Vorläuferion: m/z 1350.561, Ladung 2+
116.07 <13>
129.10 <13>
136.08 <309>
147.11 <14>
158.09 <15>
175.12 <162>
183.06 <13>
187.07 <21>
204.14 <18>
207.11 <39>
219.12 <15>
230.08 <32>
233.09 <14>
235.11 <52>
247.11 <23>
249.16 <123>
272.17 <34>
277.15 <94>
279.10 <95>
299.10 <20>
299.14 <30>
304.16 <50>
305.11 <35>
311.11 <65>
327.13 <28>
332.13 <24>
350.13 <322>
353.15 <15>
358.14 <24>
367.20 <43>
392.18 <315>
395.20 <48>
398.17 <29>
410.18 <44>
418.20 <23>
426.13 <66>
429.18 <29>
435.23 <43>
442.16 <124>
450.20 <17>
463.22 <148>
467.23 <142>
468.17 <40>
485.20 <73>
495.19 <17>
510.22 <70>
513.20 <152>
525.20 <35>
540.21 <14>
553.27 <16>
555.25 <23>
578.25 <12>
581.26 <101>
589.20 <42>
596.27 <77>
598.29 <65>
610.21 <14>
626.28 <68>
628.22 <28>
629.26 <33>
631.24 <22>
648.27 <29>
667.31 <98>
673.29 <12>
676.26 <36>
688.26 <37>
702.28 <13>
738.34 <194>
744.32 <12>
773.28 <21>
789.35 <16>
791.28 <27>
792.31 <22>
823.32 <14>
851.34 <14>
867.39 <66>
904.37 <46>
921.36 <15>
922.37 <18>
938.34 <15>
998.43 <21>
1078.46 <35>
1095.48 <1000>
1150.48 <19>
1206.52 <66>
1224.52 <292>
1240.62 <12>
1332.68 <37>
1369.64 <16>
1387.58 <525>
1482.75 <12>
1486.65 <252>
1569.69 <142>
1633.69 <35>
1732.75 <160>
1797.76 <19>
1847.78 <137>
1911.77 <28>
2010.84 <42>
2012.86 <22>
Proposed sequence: IYDAYYDYM(+15.99)VYEPMEAAEYER - confident
Modifications: oxidation on M9
Explained intensity: 84%
Bond coverage: 19 of 20
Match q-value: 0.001
Protein's organism: Spodoptera frugiperda
Precursor neutral mass: 2699.107 Da
Order not shown by the fragments: I1-Y2
Peaks accounted for: y1 = 175.12, y2 = 304.16, y3 = 467.23, y4 = 596.27, y5 = 667.31, y6 = 738.34, y7 = 867.39, y8 = 998.43, y9 = 1095.48, y10 = 1224.52, y11 = 1387.58, y12 = 1486.65, y13 = 1633.69, y15 = 1911.77, b2 = 277.15, b3 = 392.18, b4 = 463.22, b5 = 626.28, b6 = 789.35, b7 = 904.37, y1-NH3 = 158.09, y3-NH3 = 450.20, y9-NH3 = 1078.46, y10-H2O = 1206.52, y13-CH4SO = 1569.69, y14-CH4SO = 1732.75, y15-CH4SO = 1847.78, y16-CH4SO = 2010.84, b9-CH4SO = 1150.48, a2 = 249.16, a4 = 435.23, a5 = 598.29, DA internal = 187.07, AY-CO internal = 207.11, M(+15.99)V-CO internal = 219.12, AY internal = 235.11, M(+15.99)V internal = 247.11, YD internal = 279.10, YY-CO internal = 299.14, YM(+15.99) internal = 311.11, YY internal = 327.13, MEA internal = 332.13, YDA internal = 350.13, EPM internal = 358.14, AYY internal = 398.17, YM(+15.99)V internal = 410.18, DYM(+15.99) internal = 426.13, PMEA internal = 429.18, YYD internal = 442.16, YDAY internal = 513.20, DYM(+15.99)V internal = 525.20, YDYM(+15.99) internal = 589.20, PMEAAE internal = 629.26, Imm-Y = 136.08

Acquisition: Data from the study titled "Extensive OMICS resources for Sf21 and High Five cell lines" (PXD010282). Species in the dataset: Spodoptera frugiperda and Trichoplusia ni. Conditions of this sample: strain: Sf21; material: cells; extract: tryptic peptides, high pH reversed-phase prefractionated; method: MaxQuant Andromeda peak list, HCD FTMS. Digestion of the proteins employed trypsin. The software merged each recognised isotope cluster into one peak at charge 1.